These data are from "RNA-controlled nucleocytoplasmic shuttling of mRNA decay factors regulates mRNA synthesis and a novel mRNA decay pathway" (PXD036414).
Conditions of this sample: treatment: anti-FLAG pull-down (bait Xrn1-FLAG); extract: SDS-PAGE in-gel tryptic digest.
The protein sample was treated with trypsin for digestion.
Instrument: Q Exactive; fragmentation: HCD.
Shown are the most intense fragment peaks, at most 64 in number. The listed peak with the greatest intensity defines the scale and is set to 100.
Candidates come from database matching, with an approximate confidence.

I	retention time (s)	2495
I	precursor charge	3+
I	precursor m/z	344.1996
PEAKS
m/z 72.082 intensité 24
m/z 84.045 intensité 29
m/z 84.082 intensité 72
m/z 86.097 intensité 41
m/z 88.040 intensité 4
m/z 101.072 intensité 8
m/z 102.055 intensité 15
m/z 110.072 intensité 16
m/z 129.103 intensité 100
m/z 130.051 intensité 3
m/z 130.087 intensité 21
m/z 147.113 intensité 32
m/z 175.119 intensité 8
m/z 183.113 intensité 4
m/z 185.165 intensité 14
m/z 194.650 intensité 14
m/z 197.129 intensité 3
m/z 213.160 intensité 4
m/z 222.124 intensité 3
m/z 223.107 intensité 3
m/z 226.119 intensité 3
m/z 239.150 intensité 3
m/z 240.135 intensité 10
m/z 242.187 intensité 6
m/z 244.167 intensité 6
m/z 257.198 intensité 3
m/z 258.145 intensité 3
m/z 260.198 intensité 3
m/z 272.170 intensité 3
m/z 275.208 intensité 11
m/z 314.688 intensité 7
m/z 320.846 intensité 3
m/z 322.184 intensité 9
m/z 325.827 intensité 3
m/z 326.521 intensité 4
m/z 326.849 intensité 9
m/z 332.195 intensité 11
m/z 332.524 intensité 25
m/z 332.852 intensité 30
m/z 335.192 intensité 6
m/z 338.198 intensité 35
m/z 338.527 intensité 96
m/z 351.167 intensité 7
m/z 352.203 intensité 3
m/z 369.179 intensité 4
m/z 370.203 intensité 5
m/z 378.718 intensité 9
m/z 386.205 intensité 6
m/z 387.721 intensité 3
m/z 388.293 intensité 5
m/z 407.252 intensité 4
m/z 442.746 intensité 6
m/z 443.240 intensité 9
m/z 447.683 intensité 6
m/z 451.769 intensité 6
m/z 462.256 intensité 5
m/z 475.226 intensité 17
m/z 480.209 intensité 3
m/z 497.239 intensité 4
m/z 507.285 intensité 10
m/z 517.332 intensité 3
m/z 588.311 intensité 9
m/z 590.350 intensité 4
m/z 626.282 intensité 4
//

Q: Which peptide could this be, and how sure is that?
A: QKEQELKK
Confidence: probable, 90%

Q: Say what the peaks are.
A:
- 129.103: y1-H2O+
- 338.527: precursor-NH3+++
- 84.082: Imm-K-NH3
- 86.097: Imm-L/I
- 338.198: precursor-H2O+++
- 147.113: y1+
- 84.045: Imm-E-H2O
- 130.087: y1-NH3+
- 102.055: Imm-E
- 194.650: y3++
- 275.208: y2+
- 240.135: b2-NH3+
- 378.718: y6-H2O++
- 101.072: a1+
- 314.688: y5-NH3++
- 451.769: y7++
- 386.205: b3+
- 442.746: b7++
- 388.293: y3+
- 626.282: b5-NH3+
- 497.239: b4-NH3+
- 369.179: b3-NH3+
- 387.721: y6++
- 517.332: y4+
- 257.198: y2-H2O+
- 239.150: b2-H2O+

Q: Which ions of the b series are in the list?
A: b3 and b7.

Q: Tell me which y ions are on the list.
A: y1, y2, y3, y4, y6 and y7.